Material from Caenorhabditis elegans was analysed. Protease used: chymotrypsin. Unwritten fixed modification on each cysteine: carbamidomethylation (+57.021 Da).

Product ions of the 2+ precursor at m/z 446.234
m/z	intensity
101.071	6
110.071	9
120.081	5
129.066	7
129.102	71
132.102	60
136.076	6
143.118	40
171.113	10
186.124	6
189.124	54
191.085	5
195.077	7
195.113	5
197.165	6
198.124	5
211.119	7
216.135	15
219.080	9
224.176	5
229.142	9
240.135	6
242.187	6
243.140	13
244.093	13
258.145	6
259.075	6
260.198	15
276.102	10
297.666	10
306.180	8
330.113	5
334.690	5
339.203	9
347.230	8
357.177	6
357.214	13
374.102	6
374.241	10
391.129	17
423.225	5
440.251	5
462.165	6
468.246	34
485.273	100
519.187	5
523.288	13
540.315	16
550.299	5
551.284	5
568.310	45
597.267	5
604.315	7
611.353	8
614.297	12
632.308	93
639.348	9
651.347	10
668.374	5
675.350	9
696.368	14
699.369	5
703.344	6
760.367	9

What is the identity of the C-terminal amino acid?
Leucine or isoleucine (L/I).

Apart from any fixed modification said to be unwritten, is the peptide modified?
The answer is yes: oxidation on M5.

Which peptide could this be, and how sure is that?
KLDQM(ox)AGL (high, 99%)

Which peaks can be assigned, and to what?
101.071 = imm Q, 129.066 = int(AG), 132.102 = y1, 171.113 = y2-H2O, 189.124 = y2, 191.085 = int(M(ox)A-CO), 219.080 = int(M(ox)A), 224.176 = b2-H2O, 242.187 = b2, 243.140 = b4++, 244.093 = int(DQ), 276.102 = int(QM(ox)), 339.203 = b3-H2O, 357.177 = int(LDQ), 357.214 = b3, 391.129 = int(DQM(ox)), 462.165 = int(DQM(ox)A), 468.246 = b4-NH3, 485.273 = b4, 568.310 = b5-CH4SO, 604.315 = a5, 614.297 = b5-H2O, 632.308 = b5, 639.348 = b6-CH4SO, 675.350 = a6, 696.368 = b7-CH4SO, 699.369 = y7-CH4SO, 703.344 = b6, 760.367 = b7